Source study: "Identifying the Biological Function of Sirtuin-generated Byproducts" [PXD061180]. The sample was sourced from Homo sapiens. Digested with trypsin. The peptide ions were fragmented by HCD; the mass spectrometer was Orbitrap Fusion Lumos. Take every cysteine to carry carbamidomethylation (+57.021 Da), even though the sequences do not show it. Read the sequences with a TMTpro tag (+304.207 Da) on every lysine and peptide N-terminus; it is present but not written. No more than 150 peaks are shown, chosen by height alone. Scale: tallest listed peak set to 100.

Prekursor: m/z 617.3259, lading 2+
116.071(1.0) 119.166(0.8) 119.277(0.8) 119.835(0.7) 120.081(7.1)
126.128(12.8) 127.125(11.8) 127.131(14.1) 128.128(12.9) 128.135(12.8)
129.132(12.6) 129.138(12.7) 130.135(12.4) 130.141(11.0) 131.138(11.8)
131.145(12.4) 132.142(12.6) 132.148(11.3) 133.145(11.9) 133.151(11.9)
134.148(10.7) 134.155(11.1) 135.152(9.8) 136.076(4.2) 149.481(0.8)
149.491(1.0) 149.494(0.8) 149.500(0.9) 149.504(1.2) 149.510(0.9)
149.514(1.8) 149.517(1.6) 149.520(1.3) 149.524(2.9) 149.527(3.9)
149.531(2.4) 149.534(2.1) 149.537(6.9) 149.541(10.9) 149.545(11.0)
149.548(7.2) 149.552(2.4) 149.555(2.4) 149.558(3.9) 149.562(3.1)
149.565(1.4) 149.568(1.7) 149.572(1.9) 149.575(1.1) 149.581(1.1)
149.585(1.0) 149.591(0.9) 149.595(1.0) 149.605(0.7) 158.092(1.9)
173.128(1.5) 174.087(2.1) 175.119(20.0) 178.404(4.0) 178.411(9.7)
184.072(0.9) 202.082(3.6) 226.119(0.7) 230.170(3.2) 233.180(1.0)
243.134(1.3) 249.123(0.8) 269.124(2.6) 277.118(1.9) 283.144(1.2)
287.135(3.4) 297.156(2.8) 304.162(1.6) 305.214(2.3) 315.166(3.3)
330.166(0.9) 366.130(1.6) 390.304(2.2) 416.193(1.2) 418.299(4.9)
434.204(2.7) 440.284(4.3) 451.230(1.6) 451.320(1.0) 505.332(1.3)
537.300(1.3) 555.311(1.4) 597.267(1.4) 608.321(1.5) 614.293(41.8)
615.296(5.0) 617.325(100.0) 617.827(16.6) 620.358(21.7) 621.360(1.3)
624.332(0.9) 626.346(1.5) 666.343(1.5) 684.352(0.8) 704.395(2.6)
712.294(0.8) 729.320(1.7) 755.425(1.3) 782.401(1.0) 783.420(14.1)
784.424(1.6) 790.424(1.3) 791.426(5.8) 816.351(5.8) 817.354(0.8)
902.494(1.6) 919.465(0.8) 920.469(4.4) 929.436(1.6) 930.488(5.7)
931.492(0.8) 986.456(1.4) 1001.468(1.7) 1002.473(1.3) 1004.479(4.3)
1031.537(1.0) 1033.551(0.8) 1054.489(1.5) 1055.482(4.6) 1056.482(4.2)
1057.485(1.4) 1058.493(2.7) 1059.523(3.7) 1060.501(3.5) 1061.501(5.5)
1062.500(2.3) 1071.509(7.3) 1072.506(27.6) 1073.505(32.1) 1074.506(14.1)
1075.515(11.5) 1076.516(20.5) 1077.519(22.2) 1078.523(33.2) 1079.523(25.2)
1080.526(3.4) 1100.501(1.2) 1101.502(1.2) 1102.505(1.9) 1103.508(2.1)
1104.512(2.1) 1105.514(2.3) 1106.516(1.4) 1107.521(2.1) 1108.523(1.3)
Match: ISDYFER
Estimated confidence: 0.99
Molecular formula: C50[13C]7H85N11[15N]2O17 | Intensity explained: 55% | Bonds covered: 6 of 6 | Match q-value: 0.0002
Marked peaks:
- immonium F, 120.08
- reporter, 126.13
- reporter, 127.13
- reporter, 127.13
- reporter, 128.13
- reporter, 128.14
- reporter, 129.13
- reporter, 129.14
- reporter, 130.14
- reporter, 130.14
- reporter, 131.14
- reporter, 131.15
- reporter, 132.14
- reporter, 132.15
- reporter, 133.15
- reporter, 133.15
- reporter, 134.15
- reporter, 134.16
- reporter, 135.15
- immonium Y, 136.08
- y1-17, 158.09
- y1, 175.12
- y2-17, 287.14
- y2, 304.16
- tag ion, 305.21
- int SDY, 366.13
- a1, 390.30
- b1, 418.30
- y3-17, 434.20
- y3, 451.23
- b2, 505.33
- y4-17, 597.27
- prec-18^2, 608.32
- y4, 614.29
- y4 13C, 615.30
- prec^2, 617.33
- prec^2 13C, 617.83
- b3, 620.36
- b3 13C, 621.36
- y5-17, 712.29
- y5, 729.32
- a4, 755.43
- b4, 783.42
- b4 13C, 784.42
- y6, 816.35
- y6 13C, 817.35
- a5, 902.49
- b5, 930.49
- b5 13C, 931.49
- a6, 1031.54
- b6, 1059.52